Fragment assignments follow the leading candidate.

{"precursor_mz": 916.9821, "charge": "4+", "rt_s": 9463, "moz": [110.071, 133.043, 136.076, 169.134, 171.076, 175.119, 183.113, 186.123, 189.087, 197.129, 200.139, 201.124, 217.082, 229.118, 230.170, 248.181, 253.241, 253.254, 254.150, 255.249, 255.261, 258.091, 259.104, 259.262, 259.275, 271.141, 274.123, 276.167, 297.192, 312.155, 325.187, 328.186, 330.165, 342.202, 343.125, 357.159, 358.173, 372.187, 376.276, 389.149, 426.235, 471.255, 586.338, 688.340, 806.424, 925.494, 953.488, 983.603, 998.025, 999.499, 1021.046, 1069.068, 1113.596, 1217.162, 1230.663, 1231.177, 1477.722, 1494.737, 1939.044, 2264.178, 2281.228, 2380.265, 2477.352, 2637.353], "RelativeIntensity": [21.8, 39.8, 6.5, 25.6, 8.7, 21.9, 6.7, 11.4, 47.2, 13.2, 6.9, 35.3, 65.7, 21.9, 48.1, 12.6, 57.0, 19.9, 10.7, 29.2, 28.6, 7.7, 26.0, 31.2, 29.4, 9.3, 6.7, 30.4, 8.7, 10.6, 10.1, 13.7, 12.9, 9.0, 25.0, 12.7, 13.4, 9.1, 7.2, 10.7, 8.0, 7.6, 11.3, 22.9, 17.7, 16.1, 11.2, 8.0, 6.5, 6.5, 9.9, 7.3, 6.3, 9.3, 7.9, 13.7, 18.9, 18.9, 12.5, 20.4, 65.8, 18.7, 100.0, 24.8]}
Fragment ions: 175.119 = y(1) +R | 276.167 = y(2) +T | 688.340 = y(5) +PWE | 1494.737 = y(12) | 1939.044 = y(14) +SK[TMT6plex] | 2281.228 = y(18) | 2477.352 = y(20) +PV | 217.082 = b(2) +SE | 330.165 = b(3) +L | 999.499 = y(8)-NH3 | 1477.722 = y(12)-NH3 | 1230.663 = y(20)-NH3(2+) | 312.155 = b(3)-H2O | 189.087 = a(2) | 169.134 = internal-PV-CO | 183.113 = internal-LS-H2O | 197.129 = internal-PV | 201.124 = internal-LS | 229.118 = internal-ID | 254.150 = internal-PVG | 258.091 = internal-C[Carbamidomethyl]P | 259.104 = internal-SGN | 271.141 = internal-GNV | 274.123 = internal-LC[Carbamidomethyl] | 325.187 = internal-PVGA | 328.186 = internal-VID | 342.202 = internal-IDL | 357.159 = internal-C[Carbamidomethyl]PV | 358.173 = internal-SGNV | 372.187 = internal-LSGN | 389.149 = internal-DLC[Carbamidomethyl] | 133.043 = imm C(cam) | 136.076 = imm Y | 230.170 = cleaved tag
Peptide candidates:
* SELSGNVIDLC[Carbamidomethyl]PVGALTSK[TMT6plex]PYAFTARPWETR	fairly confident, 90%
Mods: carbamidomethylation on C11 and a TMT 6/10/11-plex tag on K19; Elemental formula: C161[13C]4H259N42[15N]O49S; Mass error: +1.9 ppm; Order not fixed by the main ion series: S1-E2, S4-C11, P12-V13, G14-T17, S18-K19, P20-R26, P27-E29

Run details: The biological material was derived from Mytilus galloprovincialis. Conditions of this sample: material: oocytes; multiplexed conditions: seawater control, DMSO 1.5 M, ethylene glycol 1.5 M, each cryoprotectant with flash freezing or monitored slow freezing; fraction: 6. Proteins were subjected to digestion with trypsin. The mass spectrometer was LTQ Orbitrap Elite.